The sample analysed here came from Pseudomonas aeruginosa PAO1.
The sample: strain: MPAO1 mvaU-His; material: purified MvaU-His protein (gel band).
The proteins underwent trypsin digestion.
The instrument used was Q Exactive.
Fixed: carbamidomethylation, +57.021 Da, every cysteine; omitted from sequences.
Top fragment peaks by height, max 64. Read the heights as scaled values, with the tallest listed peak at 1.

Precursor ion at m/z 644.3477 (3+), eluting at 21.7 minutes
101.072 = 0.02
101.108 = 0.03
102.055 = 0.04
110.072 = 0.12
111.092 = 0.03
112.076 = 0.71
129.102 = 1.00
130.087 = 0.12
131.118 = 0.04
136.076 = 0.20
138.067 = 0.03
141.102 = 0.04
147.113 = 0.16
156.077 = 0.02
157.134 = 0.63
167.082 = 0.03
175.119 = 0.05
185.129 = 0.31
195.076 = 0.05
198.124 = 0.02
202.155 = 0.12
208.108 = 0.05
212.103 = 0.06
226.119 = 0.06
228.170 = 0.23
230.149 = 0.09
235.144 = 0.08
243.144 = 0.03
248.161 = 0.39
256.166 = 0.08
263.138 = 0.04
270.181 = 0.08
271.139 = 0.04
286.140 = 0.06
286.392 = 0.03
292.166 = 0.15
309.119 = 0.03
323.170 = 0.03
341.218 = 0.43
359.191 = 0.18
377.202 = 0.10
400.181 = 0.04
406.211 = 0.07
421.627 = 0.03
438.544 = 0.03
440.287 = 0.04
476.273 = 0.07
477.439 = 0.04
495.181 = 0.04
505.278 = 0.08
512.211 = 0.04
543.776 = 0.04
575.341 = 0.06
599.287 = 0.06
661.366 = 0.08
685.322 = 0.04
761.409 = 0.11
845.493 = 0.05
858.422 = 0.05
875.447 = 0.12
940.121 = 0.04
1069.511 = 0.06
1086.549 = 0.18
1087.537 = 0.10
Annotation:
- y1+ +K, 147.113
- y2+ +T, 248.161
- y3+ +E, 377.202
- y4+ +V, 476.273
- y5+ +V, 575.341
- y7+ +GE, 761.409
- y8+ +N, 875.447
- y10+ +PN, 1086.549
- y10++, 543.776
- b2+ +AL, 185.129
- b3+ +K(+27.99), 341.218
- b4+ +V, 440.287
- b7+ +YKN, 845.493
- y1-H2O+, 129.102
- y1-NH3+, 130.087
- y2-H2O+, 230.149
- y3-H2O+, 359.191
- y8-NH3+, 858.422
- y10-NH3+, 1069.511
- a2+, 157.134
- int(NP), 212.103
- int(K(+27.99)V-CO), 228.170
- int(VY-CO), 235.144
- int(KN), 243.144
- int(K(+27.99)V), 256.166
- int(VY), 263.138
- int(LK(+27.99)), 270.181
- int(GEV), 286.140
- int(YK), 292.166
- int(NGEV), 400.181
- int(YKN), 406.211
- int(VYKN), 505.278
- int(PNNGE), 512.211
- imm. K, 101.108
- imm. E, 102.055
- imm. Y, 136.076
Ranked matches:
1) ALK(+27.99)VYKNPNNGEVVETK, probability 80%
2) (+27.99)-ALKVYKNPNNGEVVETK, probability 10%
Too few site-determining ions to place the modification firmly.